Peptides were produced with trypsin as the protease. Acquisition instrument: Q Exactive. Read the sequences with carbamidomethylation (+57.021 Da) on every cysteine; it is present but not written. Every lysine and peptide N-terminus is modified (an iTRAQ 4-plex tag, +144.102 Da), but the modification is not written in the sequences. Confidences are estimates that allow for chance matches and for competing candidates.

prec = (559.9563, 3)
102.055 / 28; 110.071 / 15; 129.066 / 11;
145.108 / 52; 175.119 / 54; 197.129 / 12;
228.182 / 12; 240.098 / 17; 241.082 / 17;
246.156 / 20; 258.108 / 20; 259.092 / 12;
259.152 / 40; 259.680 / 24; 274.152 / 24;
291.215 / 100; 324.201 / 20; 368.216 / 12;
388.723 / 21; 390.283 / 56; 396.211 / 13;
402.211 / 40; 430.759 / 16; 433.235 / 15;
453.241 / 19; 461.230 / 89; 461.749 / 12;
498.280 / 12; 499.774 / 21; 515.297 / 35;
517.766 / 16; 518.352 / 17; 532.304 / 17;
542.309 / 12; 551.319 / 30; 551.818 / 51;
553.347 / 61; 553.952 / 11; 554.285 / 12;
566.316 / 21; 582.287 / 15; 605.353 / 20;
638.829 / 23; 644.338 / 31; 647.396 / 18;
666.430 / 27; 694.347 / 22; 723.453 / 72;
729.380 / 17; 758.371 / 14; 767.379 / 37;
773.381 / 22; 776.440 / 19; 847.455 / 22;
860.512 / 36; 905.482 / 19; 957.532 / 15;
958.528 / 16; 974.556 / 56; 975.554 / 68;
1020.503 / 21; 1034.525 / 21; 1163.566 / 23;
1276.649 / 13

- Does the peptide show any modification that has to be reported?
  No, there is none to report.

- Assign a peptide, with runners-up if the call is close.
  EQLEEEEEAKR (0.99)

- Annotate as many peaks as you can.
  175.12 y1, 518.35 y3, 259.68 y3++, 647.40 y4, 324.20 y4++, 776.44 y5, 388.72 y5++, 905.48 y6, 453.24 y6++, 1034.53 y7, 517.77 y7++, 1163.57 y8, 582.29 y8++, 1276.65 y9, 638.83 y9++, 274.15 b1, 402.21 b2, 515.30 b3, 644.34 b4, 773.38 b5, 694.35 y10-NH3++, 246.16 a1, 553.95 precursor-H2O+++, 554.29 precursor-NH3+++, 102.06 imm E, 145.11 tag ion

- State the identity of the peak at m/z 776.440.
  What appears at m/z 776.440 is y5, namely the last 5 residues (EEAKR), charge 1+.